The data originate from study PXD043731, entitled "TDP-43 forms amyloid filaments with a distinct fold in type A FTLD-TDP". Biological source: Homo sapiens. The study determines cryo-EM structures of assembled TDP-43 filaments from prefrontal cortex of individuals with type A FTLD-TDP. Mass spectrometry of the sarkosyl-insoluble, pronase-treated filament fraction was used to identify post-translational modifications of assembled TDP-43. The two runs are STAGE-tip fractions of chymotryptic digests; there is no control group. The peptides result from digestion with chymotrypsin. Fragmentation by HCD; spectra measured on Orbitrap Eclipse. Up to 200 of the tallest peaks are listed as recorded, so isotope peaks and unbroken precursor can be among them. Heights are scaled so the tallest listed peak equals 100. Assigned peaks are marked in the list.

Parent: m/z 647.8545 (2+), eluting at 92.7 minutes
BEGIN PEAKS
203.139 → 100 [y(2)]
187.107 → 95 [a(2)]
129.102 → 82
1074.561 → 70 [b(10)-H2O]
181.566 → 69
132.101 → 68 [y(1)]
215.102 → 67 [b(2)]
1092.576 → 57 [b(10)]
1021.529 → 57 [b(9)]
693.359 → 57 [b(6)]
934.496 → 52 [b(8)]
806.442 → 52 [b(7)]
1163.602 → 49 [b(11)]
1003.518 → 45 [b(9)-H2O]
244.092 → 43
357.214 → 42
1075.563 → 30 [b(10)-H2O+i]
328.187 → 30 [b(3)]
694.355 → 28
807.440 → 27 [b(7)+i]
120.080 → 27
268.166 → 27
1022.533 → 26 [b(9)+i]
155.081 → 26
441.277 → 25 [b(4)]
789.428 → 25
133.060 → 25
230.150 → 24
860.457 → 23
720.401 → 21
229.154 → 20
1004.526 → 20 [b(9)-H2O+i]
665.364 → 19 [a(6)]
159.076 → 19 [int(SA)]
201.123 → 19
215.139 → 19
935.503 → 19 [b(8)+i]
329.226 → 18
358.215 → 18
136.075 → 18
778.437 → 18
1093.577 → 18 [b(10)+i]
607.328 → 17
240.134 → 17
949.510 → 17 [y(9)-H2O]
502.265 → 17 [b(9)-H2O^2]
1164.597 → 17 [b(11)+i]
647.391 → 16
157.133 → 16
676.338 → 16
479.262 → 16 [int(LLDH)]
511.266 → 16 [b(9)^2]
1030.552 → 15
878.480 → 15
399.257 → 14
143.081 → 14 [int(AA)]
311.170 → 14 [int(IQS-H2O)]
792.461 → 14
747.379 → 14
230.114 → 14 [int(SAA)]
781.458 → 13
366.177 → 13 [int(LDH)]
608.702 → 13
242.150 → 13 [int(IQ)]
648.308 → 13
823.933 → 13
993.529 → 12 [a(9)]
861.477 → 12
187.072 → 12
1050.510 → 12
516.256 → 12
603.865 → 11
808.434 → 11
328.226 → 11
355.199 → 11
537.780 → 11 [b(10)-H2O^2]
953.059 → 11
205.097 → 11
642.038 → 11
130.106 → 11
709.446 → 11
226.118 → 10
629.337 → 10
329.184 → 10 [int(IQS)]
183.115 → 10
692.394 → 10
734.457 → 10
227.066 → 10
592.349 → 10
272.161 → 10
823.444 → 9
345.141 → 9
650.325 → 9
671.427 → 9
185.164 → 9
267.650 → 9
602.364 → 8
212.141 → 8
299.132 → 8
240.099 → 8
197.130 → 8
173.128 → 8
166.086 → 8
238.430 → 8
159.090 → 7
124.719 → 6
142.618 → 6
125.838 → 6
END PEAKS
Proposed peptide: DVLLDHIQSAAL
Confidence: 0.99
Elemental formula: C57H95N15O19 | Error: +1.2 ppm | Matched intensity: 50% | Source protein: Protein MON2 homolog (MON2, Q7Z3U7) | Precursor neutral mass: 1293.694 Da | Order not fixed by the main ion series: D1-V2, D5-H6